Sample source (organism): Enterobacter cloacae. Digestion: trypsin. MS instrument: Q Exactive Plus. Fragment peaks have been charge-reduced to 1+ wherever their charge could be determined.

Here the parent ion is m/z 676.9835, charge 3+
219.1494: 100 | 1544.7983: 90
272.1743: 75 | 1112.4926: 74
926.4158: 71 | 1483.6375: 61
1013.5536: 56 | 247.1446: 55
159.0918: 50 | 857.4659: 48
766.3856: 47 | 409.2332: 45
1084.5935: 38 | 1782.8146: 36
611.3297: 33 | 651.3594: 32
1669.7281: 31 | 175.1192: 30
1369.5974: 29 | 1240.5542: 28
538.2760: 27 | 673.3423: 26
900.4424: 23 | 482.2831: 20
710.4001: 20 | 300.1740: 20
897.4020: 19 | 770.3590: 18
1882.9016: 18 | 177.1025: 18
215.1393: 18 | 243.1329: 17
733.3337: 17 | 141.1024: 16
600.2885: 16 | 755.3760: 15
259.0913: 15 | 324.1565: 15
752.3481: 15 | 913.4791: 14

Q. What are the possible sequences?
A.
- FVLWNEQWC[Carbamidomethyl]DIEHPR (prob. 0.99)

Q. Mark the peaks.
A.
ion	m/z
immonium W	159.0918
y1+	175.1192
internal IE-CO	215.1393
a2+	219.1494
internal IE	243.1329
b2+	247.1446
y2+	272.1743
internal LW	300.1740
y3+	409.2332
y4+	538.2760
y5+	651.3594
y6+	766.3856
y7+	926.4158
y8+	1112.4926
y9+	1240.5542
y10+	1369.5974
y11+	1483.6375
y12+	1669.7281
y13+	1782.8146

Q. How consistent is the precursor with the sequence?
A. From the calculated m/z, 676.9843, an error of -1.3 ppm follows.

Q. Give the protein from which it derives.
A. Glycosyltransferase family 4 protein (HWQ14_12980, A0A7H8UF14), residues 101 to 115.

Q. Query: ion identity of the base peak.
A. Peak m/z 219.1494 -> a2+: the first 2 residues (FV), charge 1+, minus CO.